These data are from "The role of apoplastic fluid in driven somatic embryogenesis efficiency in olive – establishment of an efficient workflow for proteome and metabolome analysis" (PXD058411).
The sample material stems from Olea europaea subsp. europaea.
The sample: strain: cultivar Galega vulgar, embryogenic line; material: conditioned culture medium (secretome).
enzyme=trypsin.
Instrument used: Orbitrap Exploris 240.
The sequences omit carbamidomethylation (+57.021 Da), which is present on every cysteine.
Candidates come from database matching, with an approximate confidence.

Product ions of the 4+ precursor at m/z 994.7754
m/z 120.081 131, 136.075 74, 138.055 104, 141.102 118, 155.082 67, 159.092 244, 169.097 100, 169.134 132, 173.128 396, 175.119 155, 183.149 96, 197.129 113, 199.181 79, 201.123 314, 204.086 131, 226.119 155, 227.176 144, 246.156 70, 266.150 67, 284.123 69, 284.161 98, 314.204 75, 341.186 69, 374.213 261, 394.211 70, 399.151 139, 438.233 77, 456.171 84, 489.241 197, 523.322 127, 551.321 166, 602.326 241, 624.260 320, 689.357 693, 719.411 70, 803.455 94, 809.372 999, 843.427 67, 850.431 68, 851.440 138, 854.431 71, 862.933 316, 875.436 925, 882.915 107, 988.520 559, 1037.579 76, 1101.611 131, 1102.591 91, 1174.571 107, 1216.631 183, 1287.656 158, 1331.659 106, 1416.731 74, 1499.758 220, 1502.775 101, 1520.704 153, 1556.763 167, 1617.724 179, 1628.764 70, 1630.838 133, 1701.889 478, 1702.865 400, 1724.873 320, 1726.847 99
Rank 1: TVLTTTAVLHYTNSQAPVSGPLPAGPADDILWSIDQAR [90%]
Modifications: none; Chemical formula: C177H279N47O57; Calculated mass: 3975.0378 Da; Share of listed intensity explained: 68%; Backbone bonds with an ion: 19 of 37; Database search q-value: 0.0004; Neutral mass: 3975.072 Da; Order not fixed by the main ion series: T1-V2, T4-S14, P17-L22, P23-A24, P26-A27
Ions assigned: [(136.075, "imm. Y"), (141.102, "internal AP-CO"), (155.082, "internal GP"), (159.092, "imm. W"), (169.097, "internal AP"), (169.134, "internal PV-CO"), (173.128, "a2"), (175.119, "y1"), (197.129, "internal PV"), (199.181, "internal IL-CO"), (201.123, "b2"), (226.119, "internal PAG"), (227.176, "internal IL"), (246.156, "y2"), (266.150, "internal PVS-H2O"), (284.123, "internal PAD"), (284.161, "internal PVS"), (314.204, "b3"), (374.213, "y3"), (394.211, "internal PAGPA"), (399.151, "internal PADD"), (438.233, "internal PVSGP"), (489.241, "y4"), (551.321, "internal PVSGPL"), (602.326, "y5"), (689.357, "y6"), (851.440, "b16++"), (854.431, "y16-NH3++"), (862.933, "y16++"), (875.436, "y7"), (988.520, "y8"), (1101.611, "y9"), (1216.631, "y10"), (1331.659, "y11"), (1499.758, "y13"), (1502.775, "b14"), (1556.763, "y14"), (1630.838, "b15"), (1701.889, "b16"), (1724.873, "y16")]